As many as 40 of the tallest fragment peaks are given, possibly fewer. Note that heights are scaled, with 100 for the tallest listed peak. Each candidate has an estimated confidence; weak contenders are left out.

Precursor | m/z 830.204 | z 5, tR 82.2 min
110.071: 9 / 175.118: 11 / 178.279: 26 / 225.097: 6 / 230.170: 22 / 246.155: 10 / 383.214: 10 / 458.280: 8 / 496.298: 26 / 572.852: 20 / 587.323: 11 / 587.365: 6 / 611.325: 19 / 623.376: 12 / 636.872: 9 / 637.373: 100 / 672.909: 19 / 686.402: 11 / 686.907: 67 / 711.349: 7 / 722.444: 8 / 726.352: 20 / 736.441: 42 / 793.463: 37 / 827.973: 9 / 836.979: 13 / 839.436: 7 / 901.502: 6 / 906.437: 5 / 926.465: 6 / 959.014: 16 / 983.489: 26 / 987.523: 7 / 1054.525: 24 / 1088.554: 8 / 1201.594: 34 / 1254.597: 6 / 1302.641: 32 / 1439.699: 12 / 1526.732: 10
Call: [TMT6plex]-K[Succinyl]EVTK[TMT6plex]EVVNSEDGSDC[Carbamidomethyl]GDLSHTFAGSLDDLHAR - low
Peaks accounted for:
110.071: H immonium
175.118: y1
225.097: internal SH
230.170: tag ion
246.155: y2
383.214: y3
458.280: b1
496.298: y4
572.852: b5²⁺
587.323: b2
611.325: y5
637.373: b6²⁺
686.907: b7²⁺
711.349: y13-H2O²⁺
726.352: y6
736.441: b8²⁺
793.463: b9²⁺
827.973: b10-H2O²⁺
836.979: b10²⁺
839.436: y7
901.502: b11²⁺
906.437: y17²⁺
926.465: y8
959.014: b12²⁺
983.489: y9
987.523: b13²⁺
1054.525: y10
1088.554: b15²⁺
1201.594: y11
1254.597: b18²⁺
1302.641: y12
1439.699: y13
1526.732: y14

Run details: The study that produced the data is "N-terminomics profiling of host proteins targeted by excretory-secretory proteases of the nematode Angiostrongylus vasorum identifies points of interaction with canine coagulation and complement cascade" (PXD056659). The study's record names Canis lupus familiaris and Angiostrongylus vasorum. Conditions of this sample: material: plasma (citrate); health: healthy; tmt channels: Angiostrongylus vasorum ESP-treated and PBS control, 5 dogs each; extract: post-polymer N-terminal peptides (TAILS). Digestion was done with trypsin. Acquisition details: instrument Orbitrap Fusion Lumos, fragmentation HCD.